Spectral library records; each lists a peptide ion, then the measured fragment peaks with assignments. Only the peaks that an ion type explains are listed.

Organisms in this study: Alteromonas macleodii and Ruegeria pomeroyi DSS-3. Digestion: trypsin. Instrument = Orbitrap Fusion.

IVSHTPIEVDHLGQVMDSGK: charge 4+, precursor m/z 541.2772
<peaks>
185.165 = 76.8 [a2]
204.134 = 36.7 [y2]
291.166 = 100.0 [y3]
326.146 = 51.6 [internal-SHT]
406.193 = 47.1 [y4]
425.213 = 23.3 [internal-VSHT]
536.268 = 21.5 [y10^2]
537.232 = 44.7 [y5]
636.299 = 23.3 [y6]
764.379 = 23.7 [y14^2]
812.903 = 43.1 [y15^2]
821.380 = 88.0 [y8]
934.466 = 37.2 [y9]
</peaks>
Probability: 0.99

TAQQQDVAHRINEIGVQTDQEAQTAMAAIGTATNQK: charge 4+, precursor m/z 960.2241
<peaks>
258.108 = 13.9 [internal-QE]
283.140 = 18.6 [b3-H2O]
389.216 = 22.4 [y3]
490.262 = 29.4 [y4]
561.301 = 21.4 [y5]
662.344 = 25.1 [y6]
701.353 = 13.2 [y7-H2O]
702.348 = 15.0 [b19^3]
719.367 = 100.0 [y7]
746.370 = 18.7 [b13^2]
788.053 = 18.9 [b21^3]
802.912 = 20.5 [b14^2]
832.447 = 49.2 [y8]
880.955 = 22.8 [b16^2]
903.493 = 42.4 [y9]
944.989 = 32.3 [b17^2]
974.523 = 35.2 [y10]
995.507 = 13.1 [b18^2]
1053.020 = 29.3 [b19^2]
1105.560 = 30.2 [y11]
1117.056 = 20.7 [b20^2]
1176.600 = 13.3 [y12]
1181.575 = 26.0 [b21^2]
1182.074 = 42.2 [b21^2 M+1]
1217.097 = 34.0 [b22^2]
1281.127 = 16.6 [b23^2]
1367.164 = 13.8 [b25^2]
</peaks>
Probability: 0.99